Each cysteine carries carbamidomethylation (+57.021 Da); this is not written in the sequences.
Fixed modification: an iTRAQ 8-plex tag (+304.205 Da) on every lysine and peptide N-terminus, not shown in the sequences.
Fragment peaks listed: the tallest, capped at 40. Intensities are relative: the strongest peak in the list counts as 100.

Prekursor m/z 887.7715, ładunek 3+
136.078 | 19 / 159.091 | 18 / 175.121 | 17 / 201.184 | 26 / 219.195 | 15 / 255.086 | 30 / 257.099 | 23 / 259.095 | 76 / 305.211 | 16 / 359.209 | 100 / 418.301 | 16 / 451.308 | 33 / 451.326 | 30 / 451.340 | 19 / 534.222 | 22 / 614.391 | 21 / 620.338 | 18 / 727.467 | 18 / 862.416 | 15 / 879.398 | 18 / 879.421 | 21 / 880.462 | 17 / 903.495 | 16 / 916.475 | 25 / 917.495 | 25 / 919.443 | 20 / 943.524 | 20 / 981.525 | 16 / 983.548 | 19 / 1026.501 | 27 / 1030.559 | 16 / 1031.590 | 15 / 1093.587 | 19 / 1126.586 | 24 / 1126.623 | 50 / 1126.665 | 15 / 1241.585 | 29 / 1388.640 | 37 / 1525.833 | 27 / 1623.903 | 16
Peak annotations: 175.121 y1, 359.209 y3, 916.475 y8, 1126.623 y10, 879.421 b5, 1026.501 b6, 1241.585 b8, 1388.640 b9, 159.091 Imm-W
First choice: ESDWGFTNFM[Oxidation]PLSELLDPSR
Chance of being right: 90%
PTMs: oxidation on M10 | Formula: C112[13C]7H177N28[15N]O38S | Calculated mass: 2660.2735 Da | Share of listed intensity explained: 32% | Bond coverage: 8 of 19 | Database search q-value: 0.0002 | Measured neutral mass: 2660.293 Da | Residues whose order the peaks leave open: E1-G5, T7-N8, P11-L12, S13-D17, P18-S19

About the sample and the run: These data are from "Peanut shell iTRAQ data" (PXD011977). The sample comes from Arachis hypogaea. Proteomic identification and quantitation of peanut shells under different treatment conditions. Samples were iTRAQ-labelled, pooled into two multiplexed sets, and each set was separated into high-pH reversed-phase fractions analysed by LC-MS/MS. Sample details: run type: fraction series; material: shell; extract: high-pH reversed-phase peptide fraction; itraq channels: mixed treatment conditions. Peptides were produced with trypsin as the protease. What were the spectra measured on? TripleTOF 5600.